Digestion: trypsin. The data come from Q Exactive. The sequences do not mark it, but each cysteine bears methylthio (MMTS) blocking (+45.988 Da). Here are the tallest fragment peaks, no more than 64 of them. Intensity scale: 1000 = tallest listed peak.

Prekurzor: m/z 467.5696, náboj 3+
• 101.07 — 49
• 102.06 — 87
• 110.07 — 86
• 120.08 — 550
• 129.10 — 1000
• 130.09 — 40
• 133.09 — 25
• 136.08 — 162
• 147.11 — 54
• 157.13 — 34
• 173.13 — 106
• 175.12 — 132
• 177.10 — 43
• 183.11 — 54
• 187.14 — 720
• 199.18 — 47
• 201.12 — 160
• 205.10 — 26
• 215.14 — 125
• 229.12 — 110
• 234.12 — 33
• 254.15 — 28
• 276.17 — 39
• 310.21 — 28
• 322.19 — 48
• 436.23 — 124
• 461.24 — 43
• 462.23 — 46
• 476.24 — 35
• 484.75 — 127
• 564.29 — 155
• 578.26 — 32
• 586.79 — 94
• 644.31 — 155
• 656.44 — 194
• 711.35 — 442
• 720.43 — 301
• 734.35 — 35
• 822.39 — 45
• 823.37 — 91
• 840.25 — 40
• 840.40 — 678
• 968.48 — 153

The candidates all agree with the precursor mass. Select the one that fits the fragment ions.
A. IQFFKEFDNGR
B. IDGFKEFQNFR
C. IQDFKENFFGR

B, that is, IDGFKEFQNFR. Series b and y, matched ions: 2 for A, 10 for B and 2 for C.

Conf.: 99%
Assignments: y6 at 840.40; imm(F) at 120.08; y5 at 711.35; a2 at 201.12; y4 at 564.29; y10++ at 644.31; y1 at 175.12; y7++ at 484.75; y3 at 436.23; b2 at 229.12; y9++ at 586.79; y6-NH3 at 823.37; imm(E) at 102.06; imm(Q) at 101.07; y2 at 322.19; internal GFKE at 462.23; y6-H2O at 822.39; internal GF-CO at 177.10; internal FK at 276.17; y7-NH3++ at 476.24; internal GF at 205.10